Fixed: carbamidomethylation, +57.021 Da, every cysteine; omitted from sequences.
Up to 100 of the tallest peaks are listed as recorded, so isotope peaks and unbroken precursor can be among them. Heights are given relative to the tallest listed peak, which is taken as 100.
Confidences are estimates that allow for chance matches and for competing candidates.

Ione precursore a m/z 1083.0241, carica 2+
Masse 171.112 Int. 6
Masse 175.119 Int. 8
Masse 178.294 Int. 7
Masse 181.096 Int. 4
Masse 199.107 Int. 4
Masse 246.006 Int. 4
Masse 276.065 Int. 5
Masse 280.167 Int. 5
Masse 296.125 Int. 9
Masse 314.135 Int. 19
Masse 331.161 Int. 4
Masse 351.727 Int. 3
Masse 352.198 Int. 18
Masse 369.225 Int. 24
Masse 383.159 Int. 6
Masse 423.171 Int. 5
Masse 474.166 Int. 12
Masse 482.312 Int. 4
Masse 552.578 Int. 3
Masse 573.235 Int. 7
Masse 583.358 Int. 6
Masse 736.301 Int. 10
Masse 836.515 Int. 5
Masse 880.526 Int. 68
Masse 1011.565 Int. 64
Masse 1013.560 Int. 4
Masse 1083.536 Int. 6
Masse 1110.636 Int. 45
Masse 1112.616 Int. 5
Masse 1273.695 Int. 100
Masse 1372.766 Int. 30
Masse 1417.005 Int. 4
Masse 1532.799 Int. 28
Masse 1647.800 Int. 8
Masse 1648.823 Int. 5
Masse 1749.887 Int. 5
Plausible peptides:
- GDFPTDCVYVMPTVTLPPR [confident]
Modified residues: only the fixed ones
Chemical formula: C97H149N23O29S2
Intensity explained: 86%
Cleavages seen: 10 of 18
Protein match: Unconventional myosin-VIIa (Myo7a, P97479)
Fragment assignments:
m/z 171.112: int(PT-CO)
m/z 175.119: y1
m/z 181.096: int(PT-H2O)
m/z 199.107: int(PT)
m/z 276.065: int(DC)
m/z 296.125: int(PTD-H2O)
m/z 314.135: int(PTD)
m/z 352.198: y3-NH3
m/z 369.225: y3
m/z 423.171: int(CVY)
m/z 474.166: int(PTDC)
m/z 482.312: y4
m/z 573.235: int(PTDCV)
m/z 583.358: y5
m/z 736.301: int(PTDCVY)
m/z 880.526: y8
m/z 1011.565: y9
m/z 1110.636: y10
m/z 1273.695: y11
m/z 1372.766: y12
m/z 1532.799: y13

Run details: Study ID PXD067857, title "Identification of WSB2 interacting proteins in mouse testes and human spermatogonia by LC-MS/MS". Species in the dataset: Homo sapiens and Mus musculus. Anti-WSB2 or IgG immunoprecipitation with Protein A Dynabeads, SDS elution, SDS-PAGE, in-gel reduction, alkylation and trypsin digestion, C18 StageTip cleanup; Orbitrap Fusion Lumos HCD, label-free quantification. Sample conditions: material: testis lysate; treatment: anti-WSB2 pull-down. Proteolytic enzyme: trypsin. The experiment used Orbitrap Fusion Lumos as its mass spectrometer. These are deconvoluted peaks, so an ion of higher charge, the precursor included, can appear at its 1+ m/z.